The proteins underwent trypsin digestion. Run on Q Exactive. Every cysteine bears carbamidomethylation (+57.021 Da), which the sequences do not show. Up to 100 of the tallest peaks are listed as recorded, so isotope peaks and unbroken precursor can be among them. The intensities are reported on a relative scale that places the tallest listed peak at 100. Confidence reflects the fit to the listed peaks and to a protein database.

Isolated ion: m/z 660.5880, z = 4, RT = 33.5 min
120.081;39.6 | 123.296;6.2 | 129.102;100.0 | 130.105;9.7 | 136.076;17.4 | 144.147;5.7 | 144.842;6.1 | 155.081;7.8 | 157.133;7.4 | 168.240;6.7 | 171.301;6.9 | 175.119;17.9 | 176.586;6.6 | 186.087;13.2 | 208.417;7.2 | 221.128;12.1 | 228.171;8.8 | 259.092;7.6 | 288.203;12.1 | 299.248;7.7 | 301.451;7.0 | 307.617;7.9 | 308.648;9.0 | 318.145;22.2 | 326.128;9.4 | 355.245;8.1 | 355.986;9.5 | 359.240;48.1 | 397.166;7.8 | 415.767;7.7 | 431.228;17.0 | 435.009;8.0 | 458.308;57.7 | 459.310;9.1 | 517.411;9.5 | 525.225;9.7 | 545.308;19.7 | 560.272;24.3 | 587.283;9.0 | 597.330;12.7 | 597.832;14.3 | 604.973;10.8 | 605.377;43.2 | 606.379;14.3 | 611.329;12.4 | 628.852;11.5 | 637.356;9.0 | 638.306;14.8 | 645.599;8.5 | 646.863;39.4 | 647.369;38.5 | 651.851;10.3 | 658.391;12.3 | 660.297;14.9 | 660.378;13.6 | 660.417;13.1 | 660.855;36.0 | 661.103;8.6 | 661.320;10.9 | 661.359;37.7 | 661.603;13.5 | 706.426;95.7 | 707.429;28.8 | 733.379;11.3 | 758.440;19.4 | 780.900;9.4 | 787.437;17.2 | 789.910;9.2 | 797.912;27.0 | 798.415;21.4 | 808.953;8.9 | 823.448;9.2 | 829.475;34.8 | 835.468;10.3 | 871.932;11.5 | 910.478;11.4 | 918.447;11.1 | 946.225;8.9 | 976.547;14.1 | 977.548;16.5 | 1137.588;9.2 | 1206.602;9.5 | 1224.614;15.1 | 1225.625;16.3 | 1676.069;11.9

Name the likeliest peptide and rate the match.
KVPGYLEEEGANKSSNTETFVAIR
Match probability: 0.99

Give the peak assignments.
{"175.12": "y1 +R", "288.20": "y2 +I", "359.24": "y3 +A", "458.31": "y4 +V", "605.38": "y5 +F", "706.43": "y6 +T", "835.47": "y7 +E", "1137.59": "y10 +SNT", "1224.61": "y11 +S", "797.91": "y15²⁺", "228.17": "b2 +KV", "545.31": "b5 +PGY", "658.39": "b6 +L", "787.44": "b7 +E", "918.45": "y17-NH3²⁺", "155.08": "PG internal", "186.09": "AN internal", "259.09": "EE internal", "318.15": "PGY internal", "431.23": "PGYL internal", "560.27": "PGYLE internal", "120.08": "immonium F", "136.08": "immonium Y", "459.31": "y4 M+1", "606.38": "y5 M+1", "707.43": "y6 M+1", "798.42": "y15²⁺ M+1", "1225.63": "y11 M+1"}

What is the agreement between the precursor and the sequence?
Since the calculated m/z is 660.5882, the error works out to -0.4 ppm.

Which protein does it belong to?
Glucose-6-phosphate 1-dehydrogenase (zwf, Q8XCJ6), residues 297 to 320.

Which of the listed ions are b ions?
b2, b5, b6 and b7.

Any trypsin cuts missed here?
The number of missed sites is 2: after K1 and K13.